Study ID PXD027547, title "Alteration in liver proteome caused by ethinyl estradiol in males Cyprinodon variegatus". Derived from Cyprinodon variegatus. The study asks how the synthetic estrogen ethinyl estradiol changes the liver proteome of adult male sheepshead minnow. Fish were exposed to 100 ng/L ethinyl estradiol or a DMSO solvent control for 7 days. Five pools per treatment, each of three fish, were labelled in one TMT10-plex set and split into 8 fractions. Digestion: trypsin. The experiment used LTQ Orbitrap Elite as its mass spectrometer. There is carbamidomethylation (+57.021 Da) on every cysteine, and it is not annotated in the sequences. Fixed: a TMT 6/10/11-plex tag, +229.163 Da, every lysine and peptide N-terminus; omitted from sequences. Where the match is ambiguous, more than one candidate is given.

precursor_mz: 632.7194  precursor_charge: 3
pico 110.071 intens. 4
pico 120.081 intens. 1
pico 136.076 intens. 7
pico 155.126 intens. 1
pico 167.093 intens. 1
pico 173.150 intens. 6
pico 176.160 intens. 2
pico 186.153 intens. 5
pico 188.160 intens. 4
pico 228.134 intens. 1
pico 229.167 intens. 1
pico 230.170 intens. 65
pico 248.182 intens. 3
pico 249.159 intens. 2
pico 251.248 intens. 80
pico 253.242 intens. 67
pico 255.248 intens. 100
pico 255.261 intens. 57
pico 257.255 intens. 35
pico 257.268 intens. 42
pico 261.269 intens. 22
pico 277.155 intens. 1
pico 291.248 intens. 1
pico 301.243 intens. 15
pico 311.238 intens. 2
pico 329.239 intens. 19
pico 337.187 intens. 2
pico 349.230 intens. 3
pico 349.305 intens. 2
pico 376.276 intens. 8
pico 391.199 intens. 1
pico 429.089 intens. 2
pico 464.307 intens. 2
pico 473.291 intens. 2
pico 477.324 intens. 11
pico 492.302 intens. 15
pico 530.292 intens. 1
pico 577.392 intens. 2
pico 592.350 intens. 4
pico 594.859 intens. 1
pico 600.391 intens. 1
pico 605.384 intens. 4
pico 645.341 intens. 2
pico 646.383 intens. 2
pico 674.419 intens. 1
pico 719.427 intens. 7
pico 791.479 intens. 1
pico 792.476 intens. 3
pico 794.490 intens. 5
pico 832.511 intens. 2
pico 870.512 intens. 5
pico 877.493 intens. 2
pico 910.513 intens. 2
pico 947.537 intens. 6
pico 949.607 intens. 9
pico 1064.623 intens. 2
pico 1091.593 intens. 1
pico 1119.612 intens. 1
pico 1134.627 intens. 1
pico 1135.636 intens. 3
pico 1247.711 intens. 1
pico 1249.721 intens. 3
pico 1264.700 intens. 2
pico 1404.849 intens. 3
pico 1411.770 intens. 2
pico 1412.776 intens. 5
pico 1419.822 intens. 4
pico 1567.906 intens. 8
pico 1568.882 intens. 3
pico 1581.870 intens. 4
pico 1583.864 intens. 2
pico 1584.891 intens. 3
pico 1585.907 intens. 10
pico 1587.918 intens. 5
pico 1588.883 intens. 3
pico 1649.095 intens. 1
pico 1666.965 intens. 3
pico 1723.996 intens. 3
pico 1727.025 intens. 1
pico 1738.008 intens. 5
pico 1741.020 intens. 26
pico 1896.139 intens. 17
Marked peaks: 136.076 = imm(Y) | 230.170 = whole tag | 301.243 = a1 | 329.239 = b1 | 376.276 = y1 | 464.307 = a2 | 477.324 = y2 | 492.302 = b2 | 577.392 = a3 | 592.350 = y3 | 605.384 = b3 | 646.383 = y7²⁺ | 719.427 = b4 | 832.511 = b5 | 947.537 = b6 | 949.607 = y4 | 1404.849 = y8 | 1419.822 = b8 | 1567.906 = y9 | 1896.139 = p
Possible identities:
1. VYINLDKDTK (0.99)
Elemental formula: C78[13C]12H149N16[15N]3O24 | Source protein: NADH dehydrogenase [ubiquinone] iron-sulfur protein 6, mitochondrial (A0A3Q2E9L2) | Observed mass: 1895.136 Da